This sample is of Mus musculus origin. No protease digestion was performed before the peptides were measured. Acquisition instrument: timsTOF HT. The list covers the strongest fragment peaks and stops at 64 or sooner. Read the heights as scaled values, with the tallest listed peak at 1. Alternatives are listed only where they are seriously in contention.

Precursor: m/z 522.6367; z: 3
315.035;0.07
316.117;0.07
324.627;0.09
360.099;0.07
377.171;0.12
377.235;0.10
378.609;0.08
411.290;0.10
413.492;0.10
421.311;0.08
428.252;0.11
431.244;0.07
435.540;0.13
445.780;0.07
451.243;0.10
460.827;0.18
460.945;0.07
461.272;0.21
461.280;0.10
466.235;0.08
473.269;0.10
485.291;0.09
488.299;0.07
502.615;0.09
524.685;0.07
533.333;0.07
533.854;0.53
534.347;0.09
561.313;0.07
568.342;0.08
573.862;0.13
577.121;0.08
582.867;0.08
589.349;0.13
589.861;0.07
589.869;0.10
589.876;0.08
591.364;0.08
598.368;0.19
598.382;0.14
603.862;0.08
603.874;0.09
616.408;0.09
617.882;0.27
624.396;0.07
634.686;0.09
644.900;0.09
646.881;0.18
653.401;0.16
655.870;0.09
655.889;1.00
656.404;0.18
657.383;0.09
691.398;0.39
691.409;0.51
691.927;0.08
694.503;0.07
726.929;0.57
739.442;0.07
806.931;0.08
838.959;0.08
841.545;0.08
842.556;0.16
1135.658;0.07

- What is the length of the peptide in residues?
  Residue count: 14.

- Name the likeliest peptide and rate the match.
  {"(+42.01)-AAADEPKPKKLKVE": "confident, 99%"}

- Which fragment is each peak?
  655.89 is y11^2+, 726.93 is y13^2+, 533.85 is y9^2+, 691.41 is y12^2+, 461.27 is y12^3+, 598.37 is y10^2+, 646.88 is y11-H2O^2+, 598.38 is y5-H2O, 616.41 is y5, 841.55 is y7, 694.50 is internal-PKKLKV, 589.86 is y10-NH3^2+, 488.30 is y4, 316.12 is internal-ADE